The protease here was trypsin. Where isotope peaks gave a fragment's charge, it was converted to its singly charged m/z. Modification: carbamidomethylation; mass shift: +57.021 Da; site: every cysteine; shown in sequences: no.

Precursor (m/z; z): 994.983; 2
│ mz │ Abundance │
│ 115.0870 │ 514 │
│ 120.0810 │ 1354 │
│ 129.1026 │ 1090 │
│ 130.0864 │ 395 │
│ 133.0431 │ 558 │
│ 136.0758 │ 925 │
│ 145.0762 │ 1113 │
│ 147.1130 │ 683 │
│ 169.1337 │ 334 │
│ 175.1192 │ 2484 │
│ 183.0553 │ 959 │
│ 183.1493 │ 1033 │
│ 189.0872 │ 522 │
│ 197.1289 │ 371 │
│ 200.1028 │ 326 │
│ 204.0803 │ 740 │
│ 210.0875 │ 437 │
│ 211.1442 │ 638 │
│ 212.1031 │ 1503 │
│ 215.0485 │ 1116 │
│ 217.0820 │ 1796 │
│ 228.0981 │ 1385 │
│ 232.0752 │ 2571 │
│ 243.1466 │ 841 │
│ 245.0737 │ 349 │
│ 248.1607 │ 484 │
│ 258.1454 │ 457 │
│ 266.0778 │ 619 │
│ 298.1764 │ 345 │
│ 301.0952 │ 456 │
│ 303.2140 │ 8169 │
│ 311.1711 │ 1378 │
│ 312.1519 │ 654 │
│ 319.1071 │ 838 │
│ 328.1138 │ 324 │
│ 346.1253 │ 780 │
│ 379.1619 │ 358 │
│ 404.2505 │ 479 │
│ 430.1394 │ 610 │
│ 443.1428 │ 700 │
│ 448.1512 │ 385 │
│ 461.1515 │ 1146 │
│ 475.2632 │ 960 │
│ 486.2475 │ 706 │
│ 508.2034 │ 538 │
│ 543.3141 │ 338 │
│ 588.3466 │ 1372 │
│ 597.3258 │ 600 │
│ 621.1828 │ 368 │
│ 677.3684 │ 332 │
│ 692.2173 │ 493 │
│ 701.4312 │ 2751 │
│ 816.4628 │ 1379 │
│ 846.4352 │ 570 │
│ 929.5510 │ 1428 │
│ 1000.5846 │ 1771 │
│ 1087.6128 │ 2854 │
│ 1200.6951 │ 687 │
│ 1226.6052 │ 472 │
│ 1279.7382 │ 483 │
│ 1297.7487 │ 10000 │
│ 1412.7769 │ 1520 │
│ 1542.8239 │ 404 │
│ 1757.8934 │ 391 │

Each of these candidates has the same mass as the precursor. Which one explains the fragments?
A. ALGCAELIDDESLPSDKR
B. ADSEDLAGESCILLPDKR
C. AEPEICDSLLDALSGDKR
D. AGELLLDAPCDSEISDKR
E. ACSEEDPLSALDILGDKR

Answer: E (ACSEEDPLSALDILGDKR). Matched b and y ions stand at 2 for A, 2 for B, 4 for C, 2 for D and 17 for E.

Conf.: high, 99%
Annotated peaks: 133.0431 = Imm-C(cam) | 175.1192 = y1 | 183.1493 = internal PL-CO | 189.0872 = internal SE-CO | 204.0803 = a2 | 211.1442 = internal PL | 217.0820 = internal SE | 232.0752 = b2 | 298.1764 = internal PLS | 301.0952 = b3-H2O | 303.2140 = y2 | 319.1071 = b3 | 328.1138 = internal SEE-H2O | 346.1253 = internal SEE | 430.1394 = b4-H2O | 448.1512 = b4 | 461.1515 = internal SEED | 475.2632 = y4 | 588.3466 = y5 | 597.3258 = internal PLSALD | 692.2173 = b6 | 701.4312 = y6 | 816.4628 = y7 | 929.5510 = y8 | 1000.5846 = y9 | 1087.6128 = y10 | 1200.6951 = y11 | 1279.7382 = y12-H2O | 1297.7487 = y12 | 1412.7769 = y13 | 1757.8934 = y16